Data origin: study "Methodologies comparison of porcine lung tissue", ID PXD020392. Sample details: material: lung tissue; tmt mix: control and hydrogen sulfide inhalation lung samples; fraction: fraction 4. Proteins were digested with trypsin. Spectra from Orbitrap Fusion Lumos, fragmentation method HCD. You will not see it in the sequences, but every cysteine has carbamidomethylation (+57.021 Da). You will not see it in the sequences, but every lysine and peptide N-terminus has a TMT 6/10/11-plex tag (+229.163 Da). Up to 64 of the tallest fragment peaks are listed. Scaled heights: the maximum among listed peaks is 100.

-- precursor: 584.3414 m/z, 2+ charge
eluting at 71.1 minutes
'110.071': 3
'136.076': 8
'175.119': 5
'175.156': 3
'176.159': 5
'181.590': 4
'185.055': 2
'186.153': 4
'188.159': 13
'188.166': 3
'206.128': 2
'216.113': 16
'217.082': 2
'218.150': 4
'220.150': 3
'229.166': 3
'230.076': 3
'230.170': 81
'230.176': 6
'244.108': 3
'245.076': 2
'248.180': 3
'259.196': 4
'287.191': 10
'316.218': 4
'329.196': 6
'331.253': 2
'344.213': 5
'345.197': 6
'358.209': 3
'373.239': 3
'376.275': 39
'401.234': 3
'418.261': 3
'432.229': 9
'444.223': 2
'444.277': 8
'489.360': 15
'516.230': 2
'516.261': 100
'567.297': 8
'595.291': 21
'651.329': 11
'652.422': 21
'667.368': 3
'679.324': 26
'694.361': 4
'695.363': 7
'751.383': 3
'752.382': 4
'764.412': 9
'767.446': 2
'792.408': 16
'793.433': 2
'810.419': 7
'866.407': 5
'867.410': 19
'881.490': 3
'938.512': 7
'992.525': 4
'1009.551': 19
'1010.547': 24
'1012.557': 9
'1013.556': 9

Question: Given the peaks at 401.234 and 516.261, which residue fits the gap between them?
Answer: Taking the difference yields 115.027, in agreement with aspartate (D), residue mass 115.027.

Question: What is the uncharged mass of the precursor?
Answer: Applying (m/z − 1.00728) × 2 yields 1166.668 Da.

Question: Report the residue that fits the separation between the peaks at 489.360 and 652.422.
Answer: Gap 163.062: tyrosine (Y), residue mass 163.063.

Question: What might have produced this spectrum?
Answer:
- GGGDYLK - confident

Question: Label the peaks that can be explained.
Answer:
376.28 → y1+
489.36 → y2+
652.42 → y3+
767.45 → y4+
881.49 → y6+
287.19 → b1+
344.21 → b2+
401.23 → b3+
516.26 → b4+
679.32 → b5+
792.41 → b6+
259.20 → a1+
316.22 → a2+
373.24 → a3+
651.33 → a5+
764.41 → a6+
230.08 → int. GGD
136.08 → Y immonium
230.17 → whole tag

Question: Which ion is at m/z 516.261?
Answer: m/z 516.261 corresponds to b4+, i.e. the first 4 residues (GGGD), charge 1+.

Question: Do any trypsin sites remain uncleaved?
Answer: Zero missed sites.